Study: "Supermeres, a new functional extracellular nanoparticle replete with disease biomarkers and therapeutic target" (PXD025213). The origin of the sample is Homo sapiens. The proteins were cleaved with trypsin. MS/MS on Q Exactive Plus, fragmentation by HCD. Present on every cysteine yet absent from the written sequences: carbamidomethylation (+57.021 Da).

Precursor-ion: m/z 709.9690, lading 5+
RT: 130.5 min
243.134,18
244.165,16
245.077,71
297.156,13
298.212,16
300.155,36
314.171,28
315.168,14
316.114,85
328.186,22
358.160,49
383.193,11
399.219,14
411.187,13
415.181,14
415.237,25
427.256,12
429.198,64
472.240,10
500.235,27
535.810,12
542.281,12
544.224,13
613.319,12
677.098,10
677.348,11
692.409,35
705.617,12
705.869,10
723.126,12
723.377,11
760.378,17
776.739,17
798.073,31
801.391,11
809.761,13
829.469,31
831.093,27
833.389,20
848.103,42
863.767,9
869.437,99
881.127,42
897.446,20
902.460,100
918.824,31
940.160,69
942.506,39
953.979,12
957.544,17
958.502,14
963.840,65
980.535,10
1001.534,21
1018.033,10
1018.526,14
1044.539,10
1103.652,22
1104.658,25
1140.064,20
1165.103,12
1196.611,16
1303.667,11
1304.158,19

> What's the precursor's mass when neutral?
3544.809 Da, obtained as 5 × (m/z − 1.00728).

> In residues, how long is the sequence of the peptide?
A total of 31 residues.

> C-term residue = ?
Arginine, i.e. R.

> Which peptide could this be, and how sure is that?
DLADELALVDVIEDKLKGEM[Oxidation]M[Oxidation]DLQHGSLFLR
Posterior probability: 99%
Other candidates: none close

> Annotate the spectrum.
243.134 int. EL | 245.077 int. DE | 297.156 int. KGE-H2O | 298.212 int. LAL | 300.155 b3 | 314.171 int. ELA | 315.168 int. KGE | 316.114 int. ADE | 328.186 int. LVD | 358.160 int. DEL | 415.181 b4 | 415.237 y7²⁺ | 427.256 int. ELAL | 429.198 int. LADE | 535.810 y9²⁺ | 544.224 b5 | 692.409 y6 | 760.378 y19³⁺ | 798.073 y20³⁺ | 801.391 y14-CH4SO²⁺ | 829.469 y7 | 831.093 y21³⁺ | 833.389 y14²⁺ | 863.767 b23³⁺ | 869.437 y22³⁺ | 897.446 y15²⁺ | 902.460 y23³⁺ | 940.160 y24³⁺ | 953.979 y16²⁺ | 957.544 y8 | 963.840 y25³⁺ | 1001.534 y26³⁺ | 1018.033 y17²⁺ | 1018.526 y17²⁺ 13C | 1044.539 y27³⁺ | 1140.064 y19²⁺ | 1196.611 y20²⁺ | 1303.667 y22²⁺

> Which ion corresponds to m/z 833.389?
That's y14²⁺ at m/z 833.389, in other words the last 14 residues (GEMMDLQHGSLFLR), charge 2+.

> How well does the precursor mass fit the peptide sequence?
Theory gives m/z 709.9631; the error is then +8.3 ppm.